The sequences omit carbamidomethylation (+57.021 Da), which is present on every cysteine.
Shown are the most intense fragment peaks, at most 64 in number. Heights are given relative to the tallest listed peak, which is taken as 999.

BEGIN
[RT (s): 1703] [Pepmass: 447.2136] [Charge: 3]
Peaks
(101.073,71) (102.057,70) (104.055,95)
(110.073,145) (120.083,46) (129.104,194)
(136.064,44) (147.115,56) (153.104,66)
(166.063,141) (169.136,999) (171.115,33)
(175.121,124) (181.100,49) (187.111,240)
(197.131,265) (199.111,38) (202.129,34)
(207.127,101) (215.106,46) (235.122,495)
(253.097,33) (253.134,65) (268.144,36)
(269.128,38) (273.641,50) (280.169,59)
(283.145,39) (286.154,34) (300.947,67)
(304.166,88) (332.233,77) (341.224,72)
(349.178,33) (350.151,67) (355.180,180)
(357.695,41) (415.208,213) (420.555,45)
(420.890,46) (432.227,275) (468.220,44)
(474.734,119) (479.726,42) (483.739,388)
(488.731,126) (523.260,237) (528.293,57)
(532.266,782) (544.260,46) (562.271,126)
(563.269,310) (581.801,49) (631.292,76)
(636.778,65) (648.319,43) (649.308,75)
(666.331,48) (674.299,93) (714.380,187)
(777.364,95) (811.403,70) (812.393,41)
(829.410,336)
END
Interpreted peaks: y4 (563.269), y3 (432.227), b4 (562.271), y1 (175.121), immonium M (104.055), b6 (777.364), y5-NH3 (674.299), y2 (304.166), b5-H2O (631.292), b5 (649.308), immonium Q (101.073), a1 (102.057), immonium F (120.083), b4-H2O (544.260), b2-NH3 (269.128), b2-H2O (268.144), b2 (286.154)
Possible sequences:
1) ERFESQMQER: 0.99
Modified residues: none | Chemical formula: C54H86N18O20S | Calculated mass: 1338.5986 Da | Precursor mass error: +15.1 ppm | Matched intensity: 20% | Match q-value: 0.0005 | Protein match: Lysine--tRNA ligase (lysS, A0A5F0MW90) | Residues whose order the peaks leave open: E1-R2, F3-E4

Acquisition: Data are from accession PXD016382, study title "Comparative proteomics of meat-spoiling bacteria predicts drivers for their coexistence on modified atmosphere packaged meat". Sample conditions: material: bacterial cells; medium: meat simulation medium; time: exponential growth phase. Protein digestion was performed with trypsin. The mass spectrometer used was Q Exactive HF-X, with HCD as the fragmentation method.